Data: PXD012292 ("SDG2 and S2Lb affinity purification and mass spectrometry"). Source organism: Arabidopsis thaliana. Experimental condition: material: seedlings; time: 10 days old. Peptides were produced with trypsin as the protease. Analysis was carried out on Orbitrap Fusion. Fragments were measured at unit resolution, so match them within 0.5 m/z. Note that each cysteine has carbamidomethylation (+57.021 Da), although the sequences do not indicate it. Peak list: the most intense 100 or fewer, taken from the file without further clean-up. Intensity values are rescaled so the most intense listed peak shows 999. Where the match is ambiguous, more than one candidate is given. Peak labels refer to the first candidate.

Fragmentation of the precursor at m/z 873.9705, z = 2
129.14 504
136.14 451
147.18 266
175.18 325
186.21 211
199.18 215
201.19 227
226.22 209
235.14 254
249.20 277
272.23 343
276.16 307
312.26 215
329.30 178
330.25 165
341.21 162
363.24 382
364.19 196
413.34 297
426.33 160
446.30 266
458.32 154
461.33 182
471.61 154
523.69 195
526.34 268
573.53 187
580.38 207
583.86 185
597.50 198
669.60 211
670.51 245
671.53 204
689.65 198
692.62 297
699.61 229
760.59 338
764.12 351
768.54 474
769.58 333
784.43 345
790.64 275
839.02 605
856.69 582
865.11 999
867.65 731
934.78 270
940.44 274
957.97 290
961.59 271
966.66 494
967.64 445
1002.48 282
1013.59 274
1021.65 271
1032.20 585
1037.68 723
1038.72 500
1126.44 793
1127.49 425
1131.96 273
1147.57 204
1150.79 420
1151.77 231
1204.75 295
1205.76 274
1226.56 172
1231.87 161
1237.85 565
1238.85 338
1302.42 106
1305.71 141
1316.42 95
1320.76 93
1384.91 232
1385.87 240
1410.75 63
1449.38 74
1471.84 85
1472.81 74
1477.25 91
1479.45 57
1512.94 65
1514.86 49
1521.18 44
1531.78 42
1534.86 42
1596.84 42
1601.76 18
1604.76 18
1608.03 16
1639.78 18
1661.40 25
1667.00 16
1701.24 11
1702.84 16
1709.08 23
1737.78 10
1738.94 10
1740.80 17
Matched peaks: 175.18 y1 +R, 276.16 y2 +T, 413.34 y3 +H, 526.34 y4 +I, 768.54 y6 +NQ, 867.65 y7 +V, 966.66 y8 +V, 1037.68 y9 +A, 1150.79 y10 +L, 1237.85 y11 +S, 1384.91 y12 +F, 1512.94 y13 +Q, 235.14 b2 +YA, 363.24 b3 +Q, 597.50 b5 +FS, 1471.84 b13, 580.38 b5-NH3, 961.59 b9-H2O, 1204.75 b11-NH3, 865.11 prec-H2O^2+, 1038.72 y9 M+1, 1151.77 y10 M+1, 1205.76 b11-NH3 M+1, 1238.85 y11 M+1, 1385.87 y12 M+1, 1472.81 b13 M+1
Proposed sequence: YAQFSLAVVNQIHTR
Est. probability: 0.99
Other possibilities: none in contention
Mods: none
Formula: C79H123N23O22
Cleavages seen: 12 of 14
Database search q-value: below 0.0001
Observed mass: 1745.926 Da
Residues the ladder does not order: Y1-A2, N10-Q11